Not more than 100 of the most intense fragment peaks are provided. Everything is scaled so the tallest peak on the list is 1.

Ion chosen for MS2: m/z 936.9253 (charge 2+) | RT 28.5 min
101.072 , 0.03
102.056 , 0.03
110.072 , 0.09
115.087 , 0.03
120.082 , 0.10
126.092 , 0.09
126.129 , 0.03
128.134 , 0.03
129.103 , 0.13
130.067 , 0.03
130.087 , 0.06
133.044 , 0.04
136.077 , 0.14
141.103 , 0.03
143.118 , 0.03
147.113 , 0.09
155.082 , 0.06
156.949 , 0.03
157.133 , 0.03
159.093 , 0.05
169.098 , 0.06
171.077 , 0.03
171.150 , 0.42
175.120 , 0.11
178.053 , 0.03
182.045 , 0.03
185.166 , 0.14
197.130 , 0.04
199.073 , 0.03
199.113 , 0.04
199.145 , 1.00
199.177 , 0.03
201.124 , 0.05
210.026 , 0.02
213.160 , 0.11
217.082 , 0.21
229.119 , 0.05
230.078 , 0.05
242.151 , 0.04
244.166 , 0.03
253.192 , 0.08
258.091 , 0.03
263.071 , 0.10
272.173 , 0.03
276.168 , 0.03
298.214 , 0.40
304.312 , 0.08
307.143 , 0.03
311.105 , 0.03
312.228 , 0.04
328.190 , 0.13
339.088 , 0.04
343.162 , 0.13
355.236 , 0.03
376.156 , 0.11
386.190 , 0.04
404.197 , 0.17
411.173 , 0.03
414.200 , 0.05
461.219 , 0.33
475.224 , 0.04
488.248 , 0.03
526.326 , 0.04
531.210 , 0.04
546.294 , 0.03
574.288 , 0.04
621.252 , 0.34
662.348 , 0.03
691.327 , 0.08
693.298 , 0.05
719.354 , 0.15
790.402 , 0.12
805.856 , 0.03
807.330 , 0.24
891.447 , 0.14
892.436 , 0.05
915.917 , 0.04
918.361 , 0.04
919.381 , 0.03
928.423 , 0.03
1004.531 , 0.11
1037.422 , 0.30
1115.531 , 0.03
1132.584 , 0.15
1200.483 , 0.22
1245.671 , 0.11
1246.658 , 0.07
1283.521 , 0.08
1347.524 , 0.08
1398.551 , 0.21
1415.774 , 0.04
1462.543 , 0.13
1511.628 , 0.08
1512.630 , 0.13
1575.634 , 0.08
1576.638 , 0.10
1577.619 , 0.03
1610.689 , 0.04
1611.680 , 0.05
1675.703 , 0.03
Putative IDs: {"VVVLDM(+15.99)YTEWC(+57.02)GPC(+57.02)K": 0.99}
Mods: oxidation on M6, carbamidomethylation on C11 and carbamidomethylation on C14; Error: +5.6 ppm; Observed mass: 1871.836 Da; Order not shown by the fragments: T8-E9
Fragment assignments:
199.145 → b_2
171.150 → a_2
298.214 → b_3
621.252 → y_5
461.219 → y_4
1037.422 → y_8
807.330 → y_6
1200.483 → y_9
1398.551 → y_11-CH4SO
404.197 → y_3
136.077 → immonium Y
185.166 → int VL-CO
328.190 → int VLD
129.103 → y_1-H2O
1462.543 → y_11
1512.630 → y_12-CH4SO 13C
213.160 → int VL
376.156 → int LDM(+15.99)
263.071 → int DM(+15.99)
1576.638 → y_12 13C
147.113 → y_1
1347.524 → y_10
1511.628 → y_12-CH4SO
1283.521 → y_10-CH4SO
1575.634 → y_12
130.087 → y_1-NH3
155.082 → int GP
201.124 → int LD-CO
1611.680 → y_13-CH4SO 13C
159.093 → immonium W
229.119 → int LD
312.228 → int VVL
475.224 → int VLDM(+15.99)
1610.689 → y_13-CH4SO
133.044 → immonium C(cam)
918.361 → y_7-H2O
526.326 → b_5
386.190 → y_3-H2O
102.056 → immonium E
1577.619 → y_12 13C2
307.143 → y_2
258.091 → int PC(+57.02)
311.105 → int M(+15.99)Y

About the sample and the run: Derived from Zea mays. Qualitative survey of lysine malonylation in maize young leaves. Leaf protein pooled from three plants was digested, fractionated and enriched with an anti-malonyllysine antibody, then analysed by LC-MS/MS to map malonylation sites; there is no comparison between conditions. Urea extraction of leaf protein, TCA precipitation, trypsin digestion, high-pH reversed-phase fractionation, anti-malonyllysine antibody enrichment; EASY-nLC 1000 nanoLC with Q Exactive Plus, data-dependent MS/MS. Sample conditions: strain: Qingnong-11; material: young leaves; time: four-leaf stage; setting: greenhouse, 25 °C; extract: anti-malonyllysine antibody enrichment of tryptic peptides. The digest was prepared with trypsin. Spectra from Q Exactive Plus, fragmentation method HCD.